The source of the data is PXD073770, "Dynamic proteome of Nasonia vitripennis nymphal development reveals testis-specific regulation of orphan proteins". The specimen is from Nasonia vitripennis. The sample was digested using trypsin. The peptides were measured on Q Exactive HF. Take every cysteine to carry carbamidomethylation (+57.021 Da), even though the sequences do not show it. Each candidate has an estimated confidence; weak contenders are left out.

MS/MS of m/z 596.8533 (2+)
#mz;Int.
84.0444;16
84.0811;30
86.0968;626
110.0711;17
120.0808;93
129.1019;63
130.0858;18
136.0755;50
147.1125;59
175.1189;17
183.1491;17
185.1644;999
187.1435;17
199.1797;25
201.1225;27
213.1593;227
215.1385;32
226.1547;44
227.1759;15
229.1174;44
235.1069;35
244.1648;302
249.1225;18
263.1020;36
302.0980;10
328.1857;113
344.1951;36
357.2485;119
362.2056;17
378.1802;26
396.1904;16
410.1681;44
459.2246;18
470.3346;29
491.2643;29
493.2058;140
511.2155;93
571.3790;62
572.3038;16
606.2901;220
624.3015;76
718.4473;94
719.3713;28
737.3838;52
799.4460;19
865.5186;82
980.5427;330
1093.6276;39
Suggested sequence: VIDFFTILPK
Match confidence: confident
Alternatives: none close
PTMs: none | Mass error: +1.4 ppm | Cleavages seen: 9 of 9 | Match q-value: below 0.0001 | Neutral mass: 1191.692 Da
Annotated peaks: a2 (185.1644), immonium L/I (86.0968), y8 (980.5427), y2 (244.1648), b2 (213.1593), y3 (357.2485), b3 (328.1857), y6 (718.4473), immonium F (120.0808), int(DFFT) (511.2155), y7 (865.5186), y1-18 (129.1019), y5 (571.3790), y1 (147.1125), int(DFF) (410.1681), int(ID) (229.1174), y2-18 (226.1547), y9 (1093.6276), int(FTI-18) (344.1951), int(DF) (263.1020), int(DF-28) (235.1069), int(TI) (215.1385), immonium K-17 (84.0811), y4 (470.3346), int(ID-28) (201.1225), int(FFT-18) (378.1802), int(IL-28) (199.1797), y1-17 (130.0858), int(FT) (249.1225), int(TI-28) (187.1435), int(FTI) (362.2056), int(FFT) (396.1904), int(IL) (227.1759)